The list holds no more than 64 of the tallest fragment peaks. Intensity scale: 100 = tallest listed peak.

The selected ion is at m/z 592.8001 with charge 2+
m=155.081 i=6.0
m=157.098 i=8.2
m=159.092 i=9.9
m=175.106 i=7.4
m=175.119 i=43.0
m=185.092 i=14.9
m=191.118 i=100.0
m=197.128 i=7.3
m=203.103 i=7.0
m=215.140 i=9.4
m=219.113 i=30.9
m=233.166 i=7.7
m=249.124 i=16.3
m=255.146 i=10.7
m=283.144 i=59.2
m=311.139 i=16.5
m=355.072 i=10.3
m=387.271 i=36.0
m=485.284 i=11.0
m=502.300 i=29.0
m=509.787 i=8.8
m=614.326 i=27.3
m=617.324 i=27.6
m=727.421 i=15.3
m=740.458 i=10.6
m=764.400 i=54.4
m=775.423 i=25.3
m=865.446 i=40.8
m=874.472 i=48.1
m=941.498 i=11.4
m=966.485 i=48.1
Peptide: AFTTFDDVLR
Probability: 0.50
Other candidates: AFTTFDDVIR, 0.50
Leucine and isoleucine cannot be told apart here.
Precursor neutral mass: 1183.586 Da
Explained peaks (top candidate): [(191.118, "a2"), (764.400, "y6"), (966.485, "y8"), (175.119, "y1"), (865.446, "y7"), (387.271, "y3"), (219.113, "b2"), (502.300, "y4"), (617.324, "y5"), (249.124, "internal FT"), (185.092, "internal TT-H2O"), (175.106, "internal TT-CO"), (203.103, "internal TT")]

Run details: Sample conditions: organism: Thalassiosira pseudonana; strain: CCMP1335; material: whole cells; treatment: cobalt added (no zinc); time: log phase; medium: EDTA-buffered trace metal seawater medium. The protease here was trypsin. Instrument of acquisition: Q Exactive.